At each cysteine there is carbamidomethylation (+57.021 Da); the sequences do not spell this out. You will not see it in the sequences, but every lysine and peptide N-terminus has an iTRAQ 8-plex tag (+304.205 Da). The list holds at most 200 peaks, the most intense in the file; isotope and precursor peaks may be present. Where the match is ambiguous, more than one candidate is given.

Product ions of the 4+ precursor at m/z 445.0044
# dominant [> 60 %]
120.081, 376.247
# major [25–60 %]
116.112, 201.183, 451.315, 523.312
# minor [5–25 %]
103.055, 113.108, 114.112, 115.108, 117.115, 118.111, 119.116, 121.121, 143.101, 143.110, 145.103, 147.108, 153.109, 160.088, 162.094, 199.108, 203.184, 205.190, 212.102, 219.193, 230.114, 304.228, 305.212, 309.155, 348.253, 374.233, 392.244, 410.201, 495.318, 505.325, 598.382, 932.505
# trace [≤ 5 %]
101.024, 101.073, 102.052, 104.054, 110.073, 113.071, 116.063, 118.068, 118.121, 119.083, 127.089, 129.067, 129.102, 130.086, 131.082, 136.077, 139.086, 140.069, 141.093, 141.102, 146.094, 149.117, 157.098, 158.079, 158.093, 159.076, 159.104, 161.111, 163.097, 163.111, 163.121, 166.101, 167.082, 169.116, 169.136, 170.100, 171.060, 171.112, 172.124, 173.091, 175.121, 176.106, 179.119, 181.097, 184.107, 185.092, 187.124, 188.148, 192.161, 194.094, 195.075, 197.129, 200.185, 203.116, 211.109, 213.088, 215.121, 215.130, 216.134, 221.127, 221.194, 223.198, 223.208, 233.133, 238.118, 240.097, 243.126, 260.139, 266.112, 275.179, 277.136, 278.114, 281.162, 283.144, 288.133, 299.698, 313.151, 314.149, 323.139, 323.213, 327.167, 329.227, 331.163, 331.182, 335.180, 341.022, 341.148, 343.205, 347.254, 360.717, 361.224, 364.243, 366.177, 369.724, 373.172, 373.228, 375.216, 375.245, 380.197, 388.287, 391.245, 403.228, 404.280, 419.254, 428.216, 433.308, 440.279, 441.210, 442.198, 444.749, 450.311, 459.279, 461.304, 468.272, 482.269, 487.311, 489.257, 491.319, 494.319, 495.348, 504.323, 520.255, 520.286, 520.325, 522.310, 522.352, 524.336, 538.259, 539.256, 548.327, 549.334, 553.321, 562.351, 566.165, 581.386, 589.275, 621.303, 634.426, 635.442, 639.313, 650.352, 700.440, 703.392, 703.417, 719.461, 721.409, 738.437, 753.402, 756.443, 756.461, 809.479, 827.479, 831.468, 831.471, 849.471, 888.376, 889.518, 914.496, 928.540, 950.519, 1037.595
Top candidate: AFPTQTAGTFK
Confidence: very strong, 99%
Mods: only the fixed ones | Error: -8.2 ppm | Bonds covered: 8 of 10 | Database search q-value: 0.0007 | From protein: BAR/IMD domain-containing adapter protein 2 (Baiap2, Q8BKX1) | Protein positions: 478-488 | Observed mass: 1775.988 Da
Assigned peaks:
451.315 → y1
598.382 → y2
299.698 → y2^2
756.443 → y4
928.540 → y6
376.247 → b1
523.312 → b2
721.409 → b4
849.471 → b5
950.519 → b6
433.308 → y1-18
738.437 → y4-18
369.724 → y4-18^2
809.479 → y5-18
520.286 → y7-17^2
831.468 → b5-18
932.505 → b6-18
348.253 → a1
495.318 → a2
212.102 → int. TAG-18
230.114 → int. TAG
305.212 → intact tag
113.108 → reporter ion
114.112 → reporter ion
115.108 → reporter ion
116.112 → reporter ion
117.115 → reporter ion
118.111 → reporter ion
118.121 → reporter ion
119.116 → reporter ion
121.121 → reporter ion

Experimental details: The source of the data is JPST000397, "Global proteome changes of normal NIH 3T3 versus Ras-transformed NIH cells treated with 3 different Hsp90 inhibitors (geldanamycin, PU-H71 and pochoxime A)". The specimen is from Mus musculus. Sample conditions: material: cultured fibroblast cells; time: 24 h treatment; medium: DMEM with 10% fetal bovine serum; mixed in run: normal NIH-3T3 and Ras-transformed NIH-3T3 cells treated with vehicle (DMSO), geldanamycin, PU-H71 or pochoxime A. Protein digestion was performed with trypsin. The experiment used TripleTOF 5600 as its mass spectrometer.